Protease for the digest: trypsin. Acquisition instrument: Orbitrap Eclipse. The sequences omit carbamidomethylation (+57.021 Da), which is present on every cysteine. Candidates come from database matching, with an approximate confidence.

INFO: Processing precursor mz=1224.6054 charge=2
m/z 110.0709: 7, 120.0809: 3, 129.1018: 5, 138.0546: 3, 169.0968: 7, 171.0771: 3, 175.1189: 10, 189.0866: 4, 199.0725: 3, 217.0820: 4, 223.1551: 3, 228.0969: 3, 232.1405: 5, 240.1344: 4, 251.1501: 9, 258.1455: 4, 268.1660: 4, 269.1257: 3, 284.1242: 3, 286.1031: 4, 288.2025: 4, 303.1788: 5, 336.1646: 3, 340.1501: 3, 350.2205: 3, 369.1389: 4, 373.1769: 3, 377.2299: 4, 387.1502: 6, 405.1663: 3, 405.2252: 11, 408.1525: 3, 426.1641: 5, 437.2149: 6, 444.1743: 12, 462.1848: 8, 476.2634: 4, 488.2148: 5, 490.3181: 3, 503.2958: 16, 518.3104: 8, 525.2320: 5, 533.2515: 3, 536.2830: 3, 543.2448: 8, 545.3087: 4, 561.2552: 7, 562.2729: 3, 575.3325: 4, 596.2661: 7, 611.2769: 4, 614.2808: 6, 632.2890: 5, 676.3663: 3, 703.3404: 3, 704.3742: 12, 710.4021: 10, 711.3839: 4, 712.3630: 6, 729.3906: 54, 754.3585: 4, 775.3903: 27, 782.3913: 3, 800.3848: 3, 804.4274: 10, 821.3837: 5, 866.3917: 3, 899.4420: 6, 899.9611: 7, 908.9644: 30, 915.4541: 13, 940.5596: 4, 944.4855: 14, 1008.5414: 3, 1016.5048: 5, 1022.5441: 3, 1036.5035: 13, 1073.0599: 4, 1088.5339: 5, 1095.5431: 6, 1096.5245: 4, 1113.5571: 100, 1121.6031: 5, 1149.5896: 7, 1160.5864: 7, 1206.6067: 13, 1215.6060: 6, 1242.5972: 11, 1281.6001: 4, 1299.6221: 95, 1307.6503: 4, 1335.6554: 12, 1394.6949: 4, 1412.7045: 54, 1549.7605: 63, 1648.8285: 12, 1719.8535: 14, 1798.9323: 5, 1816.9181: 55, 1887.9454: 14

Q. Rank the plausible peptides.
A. DTSTGVAPAVHLGEPTGEPESLAGR
Certainty: 99%

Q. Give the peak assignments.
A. {"110.07": "imm. H", "169.10": "int(AP)", "175.12": "y1", "189.09": "a2", "199.07": "b2-H2O", "217.08": "b2", "223.16": "int(HL-CO)", "232.14": "y2", "240.13": "int(APA)", "251.15": "int(HL)", "258.15": "int(TGV)", "268.17": "int(VAP)", "284.12": "int(GEP)", "286.10": "b3-H2O", "303.18": "y3", "350.22": "int(VHL)", "387.15": "b4-H2O", "405.17": "b4", "405.23": "int(PAVH)", "437.21": "int(HLGE)", "444.17": "b5-H2O", "462.18": "b5", "503.30": "y5", "518.31": "int(PAVHL)", "543.24": "b6-H2O", "561.26": "b6", "575.33": "int(PAVHLG)", "614.28": "b7-H2O", "632.29": "b7", "711.38": "y7-H2O", "712.36": "y7-NH3", "729.39": "y7", "775.39": "y15^2", "800.38": "b9", "899.44": "b10", "899.96": "y18-H2O^2", "908.96": "y18^2", "915.45": "y9", "944.49": "y19^2", "1016.50": "y10", "1036.50": "b11", "1073.06": "y22^2", "1095.54": "y11-H2O", "1096.52": "y11-NH3", "1113.56": "y11", "1121.60": "a12", "1149.59": "b12", "1206.61": "b13", "1215.61": "parent-H2O^2", "1242.60": "y12", "1281.60": "y13-H2O", "1299.62": "y13", "1335.66": "b14", "1394.69": "y14-H2O", "1412.70": "y14", "1549.76": "y15", "1648.83": "y16", "1719.85": "y17", "1798.93": "y18-H2O", "1816.92": "y18", "1887.95": "y19"}

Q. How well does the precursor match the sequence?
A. The error is +1.4 ppm, given a calculated m/z of 1224.6037.